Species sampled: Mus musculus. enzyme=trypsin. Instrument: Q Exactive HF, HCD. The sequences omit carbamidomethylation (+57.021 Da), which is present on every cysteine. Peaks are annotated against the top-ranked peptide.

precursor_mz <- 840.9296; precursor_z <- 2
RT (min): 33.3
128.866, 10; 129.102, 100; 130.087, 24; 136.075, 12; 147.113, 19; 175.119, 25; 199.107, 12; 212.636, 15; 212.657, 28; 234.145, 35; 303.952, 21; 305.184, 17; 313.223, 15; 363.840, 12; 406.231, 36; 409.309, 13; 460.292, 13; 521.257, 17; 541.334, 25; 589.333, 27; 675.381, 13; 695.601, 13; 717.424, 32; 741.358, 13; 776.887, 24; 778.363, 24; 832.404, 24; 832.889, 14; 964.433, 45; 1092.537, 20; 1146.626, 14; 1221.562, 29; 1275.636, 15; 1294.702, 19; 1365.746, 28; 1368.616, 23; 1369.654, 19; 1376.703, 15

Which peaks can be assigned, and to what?
147.113 = y1, 234.145 = y2, 305.184 = y3, 406.231 = y4, 521.257 = y5, 778.363 = y7, 964.433 = y8, 1092.537 = y9, 1221.562 = y10, 1368.616 = y11, 741.358 = y12++, 776.887 = y13++, 313.223 = b3, 460.292 = b4, 589.333 = b5, 717.424 = b6, 1275.636 = b10, 1376.703 = b11, 129.102 = y1-H2O, 130.087 = y1-NH3, 832.404 = p-NH3++

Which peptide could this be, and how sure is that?
KALFEKWEQDTASK [0.99]

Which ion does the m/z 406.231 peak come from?
m/z 406.231 = y4; the last 4 residues (TASK), charge 1+.

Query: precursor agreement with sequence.
Calculated m/z 840.9332 implies an error of -4.3 ppm.